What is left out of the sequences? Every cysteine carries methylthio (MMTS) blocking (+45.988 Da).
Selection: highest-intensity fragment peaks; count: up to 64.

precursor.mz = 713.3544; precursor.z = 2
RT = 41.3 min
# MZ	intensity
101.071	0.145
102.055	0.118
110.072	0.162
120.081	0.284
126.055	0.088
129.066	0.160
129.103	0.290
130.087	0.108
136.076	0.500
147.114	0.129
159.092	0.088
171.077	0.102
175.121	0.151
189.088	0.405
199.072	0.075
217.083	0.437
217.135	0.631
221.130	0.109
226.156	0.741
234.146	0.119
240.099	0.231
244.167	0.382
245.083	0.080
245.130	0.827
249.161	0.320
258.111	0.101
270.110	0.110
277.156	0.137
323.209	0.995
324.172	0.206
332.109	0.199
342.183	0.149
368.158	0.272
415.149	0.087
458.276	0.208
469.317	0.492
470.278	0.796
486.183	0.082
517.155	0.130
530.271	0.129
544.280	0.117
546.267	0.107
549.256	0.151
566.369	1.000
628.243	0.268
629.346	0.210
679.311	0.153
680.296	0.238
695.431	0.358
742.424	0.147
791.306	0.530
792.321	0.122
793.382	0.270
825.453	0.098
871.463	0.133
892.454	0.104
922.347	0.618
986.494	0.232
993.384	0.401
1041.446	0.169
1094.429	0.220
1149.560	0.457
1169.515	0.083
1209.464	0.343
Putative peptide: IYYDEIVNGSPR
Conf.: good
Runners-up: none in contention
PTMs: none; Chemical formula: C64H96N16O21; Mass error: +0.5 ppm; Explained intensity: 16%; Bond coverage: 7 of 11; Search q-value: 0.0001; Organism: Saccharomyces cerevisiae; Order not fixed by the main ion series: I1-Y2, N8-P11
Labelled peaks: 102.055 [imm. E] | 136.076 [imm. Y] | 175.121 [y1] | 249.161 [a2] | 277.156 [b2] | 342.183 [y3-NH3] | 530.271 [y5] | 629.346 [y6] | 742.424 [y7] | 871.463 [y8] | 986.494 [y9] | 1149.560 [y10]

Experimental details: Organism: Saccharomyces cerevisiae. Sample details: material: mitochondria; method: Orbitrap Exploris 480, DDA positive mode. Digest: trypsin.